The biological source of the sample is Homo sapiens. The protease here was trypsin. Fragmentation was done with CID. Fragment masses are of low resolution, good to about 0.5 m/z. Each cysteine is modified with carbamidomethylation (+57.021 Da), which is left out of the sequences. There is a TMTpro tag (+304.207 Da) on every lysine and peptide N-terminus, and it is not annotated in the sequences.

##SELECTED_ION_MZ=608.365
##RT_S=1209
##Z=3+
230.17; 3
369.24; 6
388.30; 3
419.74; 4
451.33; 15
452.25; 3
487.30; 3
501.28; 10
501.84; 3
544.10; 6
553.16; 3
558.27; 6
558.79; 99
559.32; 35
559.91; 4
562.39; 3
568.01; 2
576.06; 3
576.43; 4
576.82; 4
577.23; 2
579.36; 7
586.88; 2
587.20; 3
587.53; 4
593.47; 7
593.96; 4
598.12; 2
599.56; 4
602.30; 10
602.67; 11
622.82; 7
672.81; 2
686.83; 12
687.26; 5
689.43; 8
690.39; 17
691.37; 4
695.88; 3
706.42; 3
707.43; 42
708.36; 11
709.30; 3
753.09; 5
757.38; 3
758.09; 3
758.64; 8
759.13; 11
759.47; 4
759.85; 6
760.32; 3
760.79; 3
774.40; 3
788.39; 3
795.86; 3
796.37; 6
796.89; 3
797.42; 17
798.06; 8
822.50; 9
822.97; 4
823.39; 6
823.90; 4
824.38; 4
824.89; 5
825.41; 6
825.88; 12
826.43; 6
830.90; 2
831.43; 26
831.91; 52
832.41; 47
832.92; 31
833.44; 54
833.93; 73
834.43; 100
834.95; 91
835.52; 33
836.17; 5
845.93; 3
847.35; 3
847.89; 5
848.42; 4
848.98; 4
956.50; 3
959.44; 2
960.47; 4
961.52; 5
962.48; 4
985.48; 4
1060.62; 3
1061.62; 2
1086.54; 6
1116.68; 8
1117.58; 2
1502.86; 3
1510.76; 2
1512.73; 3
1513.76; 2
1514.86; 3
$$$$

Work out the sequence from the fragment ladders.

The 3+ precursor at m/z 608.365 corresponds to a neutral mass of 1822.073 Da.

y-ion series, C-terminus onward, starting at 19.018 (water plus a proton):
y1 451.33: +432.31 = K(+304.21)
y2 579.36: +128.03 = Q
y3 707.43: +128.07 = Q
y4 822.50: +115.07 = D
y5 985.48: +162.98 = Y
y6 1086.54: +101.06 = T
Subtracting the last y ion from MH+: 736.54 = K(+304.21) with the terminal +304.21

It matches KTYDQQK, which is 1822.077 Da by calculation.

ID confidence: 0.99
Annotated peaks:
451.33	y1
579.36	y2
707.43	y3
822.50	y4
985.48	y5
1086.54	y6
501.28	b3^2
1116.68	b4
558.79	b4^2
622.82	b5^2
686.83	b6^2
689.43	y3-18
690.39	y3-17
602.67	precursor-18^3
452.25	y1+i
691.37	y3-17+i
708.36	y3+i
1117.58	b4+i